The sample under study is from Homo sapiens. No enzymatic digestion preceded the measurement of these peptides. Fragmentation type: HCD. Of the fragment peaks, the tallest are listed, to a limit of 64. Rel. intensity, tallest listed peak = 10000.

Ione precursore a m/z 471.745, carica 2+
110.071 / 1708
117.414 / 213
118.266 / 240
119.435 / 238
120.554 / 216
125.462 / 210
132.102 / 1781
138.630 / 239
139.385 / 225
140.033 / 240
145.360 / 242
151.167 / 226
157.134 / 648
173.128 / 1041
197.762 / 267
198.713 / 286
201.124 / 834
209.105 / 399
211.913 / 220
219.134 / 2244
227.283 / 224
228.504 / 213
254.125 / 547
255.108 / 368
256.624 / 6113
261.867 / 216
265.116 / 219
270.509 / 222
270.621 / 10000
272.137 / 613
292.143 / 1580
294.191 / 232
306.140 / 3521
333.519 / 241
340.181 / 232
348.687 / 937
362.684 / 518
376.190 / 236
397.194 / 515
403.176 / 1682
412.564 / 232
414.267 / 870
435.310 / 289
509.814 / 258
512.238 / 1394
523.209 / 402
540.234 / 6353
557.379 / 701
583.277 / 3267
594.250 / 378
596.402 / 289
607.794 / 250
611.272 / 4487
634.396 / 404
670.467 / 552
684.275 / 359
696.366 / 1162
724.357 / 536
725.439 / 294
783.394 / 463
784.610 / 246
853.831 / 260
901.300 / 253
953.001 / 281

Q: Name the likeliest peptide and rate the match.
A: DRMHALSL (0.99)

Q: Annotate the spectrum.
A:
  110.071 imm H
  132.102 y1
  201.124 y2-H2O
  209.105 int. HA
  219.134 y2
  254.125 b2-H2O
  255.108 b2-NH3
  270.621 b4^2+
  272.137 b2
  306.140 b5^2+
  362.684 b6^2+
  397.194 b7-H2O^2+
  403.176 b3
  512.238 a4
  523.209 b4-NH3
  540.234 b4
  583.277 a5
  594.250 b5-NH3
  611.272 b5
  696.366 a6
  724.357 b6